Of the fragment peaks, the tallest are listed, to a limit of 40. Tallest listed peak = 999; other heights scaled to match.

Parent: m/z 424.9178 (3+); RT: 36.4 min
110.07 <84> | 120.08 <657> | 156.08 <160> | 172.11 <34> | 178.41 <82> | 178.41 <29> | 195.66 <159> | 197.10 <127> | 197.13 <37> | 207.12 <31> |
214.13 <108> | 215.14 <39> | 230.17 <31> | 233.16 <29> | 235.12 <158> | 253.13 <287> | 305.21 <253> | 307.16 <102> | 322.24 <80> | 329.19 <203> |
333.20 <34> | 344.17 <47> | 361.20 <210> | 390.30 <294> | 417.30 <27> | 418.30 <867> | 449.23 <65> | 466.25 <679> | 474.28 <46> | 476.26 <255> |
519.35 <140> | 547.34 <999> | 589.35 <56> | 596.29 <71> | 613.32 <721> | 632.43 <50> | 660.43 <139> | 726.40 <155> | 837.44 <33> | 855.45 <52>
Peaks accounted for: 110.07 is immonium H, 120.08 is immonium F, 156.08 is y1, 214.13 is internal GR, 235.12 is y2-H2O, 253.13 is y2, 305.21 is whole tag, 307.16 is y5++, 361.20 is internal FGR, 390.30 is a1, 418.30 is b1, 449.23 is y4-NH3, 466.25 is y4, 474.28 is internal LFGR, 519.35 is a2, 547.34 is b2, 596.29 is y5-NH3, 613.32 is y5, 632.43 is a3, 660.43 is b3, 726.40 is y6, 837.44 is y7-H2O, 855.45 is y7
Top candidate: [TMTpro]-IELFGRPH (secure)
Chemical formula: C53[13C]7H94N14[15N]2O14
Calculated monoisotopic mass: 1271.7311 Da
Intensity explained: 83%
Source protein: N(6)-adenosine-methyltransferase catalytic subunit METTL3 (METTL3, Q86U44)
Position in protein: 531-538
Neutral mass: 1271.732 Da
Stretches of unproven order: G5-R6

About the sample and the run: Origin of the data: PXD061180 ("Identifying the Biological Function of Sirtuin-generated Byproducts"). This sample is of Homo sapiens origin. Conditions of this sample: strain: HCT116; material: cell lysate; extract: soluble fraction after 48-58 °C heat gradient; multiplexed treatments: water control, O-acetyl-ADP-ribose, ADP-ribose, nicotinamide, NAD, AMP (1 mM each). The proteins had been digested by trypsin. MS instrument: Orbitrap Fusion Lumos | fragmentation: HCD.